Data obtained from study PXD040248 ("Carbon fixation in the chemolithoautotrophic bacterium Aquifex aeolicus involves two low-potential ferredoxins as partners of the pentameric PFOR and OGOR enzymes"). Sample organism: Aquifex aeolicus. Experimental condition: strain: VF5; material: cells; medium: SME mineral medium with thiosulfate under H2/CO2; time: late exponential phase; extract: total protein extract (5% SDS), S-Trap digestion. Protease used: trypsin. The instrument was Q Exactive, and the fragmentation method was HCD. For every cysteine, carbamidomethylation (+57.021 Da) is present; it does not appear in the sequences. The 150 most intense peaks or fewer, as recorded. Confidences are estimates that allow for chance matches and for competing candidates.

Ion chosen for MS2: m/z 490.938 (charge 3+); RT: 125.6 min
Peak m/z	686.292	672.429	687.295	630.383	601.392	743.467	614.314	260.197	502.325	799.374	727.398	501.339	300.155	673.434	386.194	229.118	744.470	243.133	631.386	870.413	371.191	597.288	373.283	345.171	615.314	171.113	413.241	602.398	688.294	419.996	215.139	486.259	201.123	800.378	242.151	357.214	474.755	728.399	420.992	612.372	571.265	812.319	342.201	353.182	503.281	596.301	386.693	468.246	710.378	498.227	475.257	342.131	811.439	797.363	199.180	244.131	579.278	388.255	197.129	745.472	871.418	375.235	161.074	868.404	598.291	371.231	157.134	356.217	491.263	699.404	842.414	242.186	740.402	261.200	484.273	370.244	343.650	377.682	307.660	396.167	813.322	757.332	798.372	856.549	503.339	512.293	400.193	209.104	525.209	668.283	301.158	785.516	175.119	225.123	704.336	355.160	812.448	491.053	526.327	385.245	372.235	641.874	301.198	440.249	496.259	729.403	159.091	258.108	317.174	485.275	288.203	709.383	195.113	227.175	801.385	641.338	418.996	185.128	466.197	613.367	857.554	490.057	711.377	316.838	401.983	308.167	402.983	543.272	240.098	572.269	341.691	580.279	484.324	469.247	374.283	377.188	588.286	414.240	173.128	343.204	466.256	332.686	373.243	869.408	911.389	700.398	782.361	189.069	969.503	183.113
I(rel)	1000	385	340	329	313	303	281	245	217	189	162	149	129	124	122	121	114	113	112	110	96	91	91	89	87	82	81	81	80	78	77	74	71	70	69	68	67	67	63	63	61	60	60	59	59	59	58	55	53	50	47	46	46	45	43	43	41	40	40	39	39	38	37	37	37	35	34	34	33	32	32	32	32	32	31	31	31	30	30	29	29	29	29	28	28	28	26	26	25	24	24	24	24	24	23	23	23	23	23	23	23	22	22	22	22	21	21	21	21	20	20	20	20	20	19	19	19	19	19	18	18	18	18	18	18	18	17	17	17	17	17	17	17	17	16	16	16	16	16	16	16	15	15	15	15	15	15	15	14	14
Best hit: GMRPEDIAVEILK
Match probability: 99%
Modified residues: none | Chemical formula: C64H111N17O20S | Theoretical neutral mass: 1469.7912 Da | Intensity explained: 44% | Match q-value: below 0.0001 | Protein's organism: Aquifex aeolicus | Stretches of unproven order: G1-M2, P4-E5, L12-K13
Fragment annotation:
a2	161.074
b2	189.069
y2-H2O	242.186
y2	260.197
y2 iso1	261.200
internal-DIA	300.155
internal-DIA iso1	301.158
y5^2	301.198
a3	317.174
internal-PED	342.131
internal-VEI	342.201
internal-VEI iso1	343.204
b6^2	343.650
b3	345.171
internal-EIL	356.217
y3	373.283
y3 iso1	374.283
b7^2	400.193
internal-IAVE	413.241
y4	502.325
a5	543.272
b5	571.265
b5 iso1	572.269
y5	601.392
y5 iso1	602.398
y11^2	641.874
b6-H2O	668.283
y6	672.429
y6 iso1	673.434
b6	686.292
b6 iso1	687.295
b6 iso2	688.294
y7	785.516
b7	799.374
b7 iso1	800.378
b7 iso2	801.385
a8	842.414
b8	870.413
b8 iso1	871.418
Probable second peptide in the scan: KDIEQILELQLK/3 at m/z 490.62, with b2 244.131, b3 357.214, y3 388.255, b4 486.259, y4 501.339, b5 614.314, y5 630.383, b6 727.398, y6 743.467, y7 856.549